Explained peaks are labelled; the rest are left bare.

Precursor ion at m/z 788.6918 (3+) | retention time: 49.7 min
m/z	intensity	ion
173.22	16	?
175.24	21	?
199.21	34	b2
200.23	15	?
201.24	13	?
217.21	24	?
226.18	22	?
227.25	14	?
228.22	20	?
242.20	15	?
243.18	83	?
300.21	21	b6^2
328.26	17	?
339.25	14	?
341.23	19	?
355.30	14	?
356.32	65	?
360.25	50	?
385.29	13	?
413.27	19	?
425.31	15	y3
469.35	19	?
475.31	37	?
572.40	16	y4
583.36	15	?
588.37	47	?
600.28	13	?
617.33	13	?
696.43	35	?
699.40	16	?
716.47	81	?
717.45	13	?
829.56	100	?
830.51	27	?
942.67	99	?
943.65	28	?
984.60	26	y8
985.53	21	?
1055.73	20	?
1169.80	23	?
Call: (-17.03)-QSSESPFTTSTIMPSDIFYDK - 60%

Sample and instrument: Sample from Apis mellifera. Conditions of this sample: material: hemocytes; extract: cell-surface tryptic shaving peptides. The proteins had been digested by trypsin. Fragmentation: HCD; instrument: Orbitrap Exploris 240. Fragments were measured at unit resolution, so match them within 0.5 m/z.